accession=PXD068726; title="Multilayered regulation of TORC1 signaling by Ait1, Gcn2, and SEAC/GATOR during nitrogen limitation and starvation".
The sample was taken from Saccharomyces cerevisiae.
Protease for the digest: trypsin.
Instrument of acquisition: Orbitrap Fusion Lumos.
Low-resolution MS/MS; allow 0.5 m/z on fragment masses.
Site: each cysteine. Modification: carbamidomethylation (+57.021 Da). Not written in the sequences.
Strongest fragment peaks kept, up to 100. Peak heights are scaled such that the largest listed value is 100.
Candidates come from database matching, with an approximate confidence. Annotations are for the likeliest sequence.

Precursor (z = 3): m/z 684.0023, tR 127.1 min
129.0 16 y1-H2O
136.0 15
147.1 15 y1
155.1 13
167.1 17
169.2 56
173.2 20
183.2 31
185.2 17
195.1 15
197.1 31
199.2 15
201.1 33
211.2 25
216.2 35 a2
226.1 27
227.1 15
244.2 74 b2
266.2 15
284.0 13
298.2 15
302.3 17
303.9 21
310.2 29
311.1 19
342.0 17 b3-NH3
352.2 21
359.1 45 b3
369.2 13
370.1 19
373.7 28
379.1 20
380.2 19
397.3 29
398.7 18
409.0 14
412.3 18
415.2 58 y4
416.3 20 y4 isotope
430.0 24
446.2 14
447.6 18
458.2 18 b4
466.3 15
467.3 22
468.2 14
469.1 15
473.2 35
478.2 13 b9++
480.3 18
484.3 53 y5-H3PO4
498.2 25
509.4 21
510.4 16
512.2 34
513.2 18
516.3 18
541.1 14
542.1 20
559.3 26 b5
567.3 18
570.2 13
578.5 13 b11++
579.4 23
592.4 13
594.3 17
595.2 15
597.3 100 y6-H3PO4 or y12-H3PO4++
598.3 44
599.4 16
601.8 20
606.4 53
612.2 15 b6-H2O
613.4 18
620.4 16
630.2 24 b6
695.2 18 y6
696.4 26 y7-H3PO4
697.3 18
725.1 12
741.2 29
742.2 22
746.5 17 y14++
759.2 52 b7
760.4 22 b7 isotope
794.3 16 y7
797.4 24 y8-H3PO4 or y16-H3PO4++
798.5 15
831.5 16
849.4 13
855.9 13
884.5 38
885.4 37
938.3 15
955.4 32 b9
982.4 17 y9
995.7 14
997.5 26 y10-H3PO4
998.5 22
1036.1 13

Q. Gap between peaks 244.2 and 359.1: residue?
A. The spacing of 114.9 matches aspartate (D), whose residue mass is 115.0.

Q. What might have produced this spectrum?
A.
1) NEDVTAEPVLSTVLS[+79.9663]PNGK: 0.99